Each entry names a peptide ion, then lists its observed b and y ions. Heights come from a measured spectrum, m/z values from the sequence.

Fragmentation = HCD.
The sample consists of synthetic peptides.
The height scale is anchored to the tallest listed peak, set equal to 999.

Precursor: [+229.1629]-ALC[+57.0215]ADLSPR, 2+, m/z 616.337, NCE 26
175.119 60 y1
272.172 70 y2
301.207 110 b1
359.204 20 y3
414.291 70 b2
472.288 999 y4
574.322 40 b3
587.315 20 y5
645.359 20 b4
658.352 20 y6
760.386 939 b5
818.383 60 y7
873.470 80 b6
931.467 80 y8
960.502 170 b7
1057.555 20 b8

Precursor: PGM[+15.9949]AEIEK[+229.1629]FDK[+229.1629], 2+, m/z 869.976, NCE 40
155.081 220 b2
302.117 140 b3
373.154 40 b4
376.276 999 y1
491.303 180 y2
502.197 60 b5
551.294 50 b8++
562.839 70 y5++
619.381 110 y6++
638.371 280 y3
683.903 70 y7++
719.421 160 y8++
995.629 130 y4
1124.672 130 y5
1237.756 80 y6
1366.798 40 y7

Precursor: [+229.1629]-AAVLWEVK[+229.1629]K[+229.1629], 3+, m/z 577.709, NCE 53
301.207 709 b1
372.244 999 b2
376.276 250 y1
416.805 10 y3++
471.313 559 b3
584.397 270 b4
733.534 30 y2
770.476 50 b5
832.602 10 y3
899.519 40 b6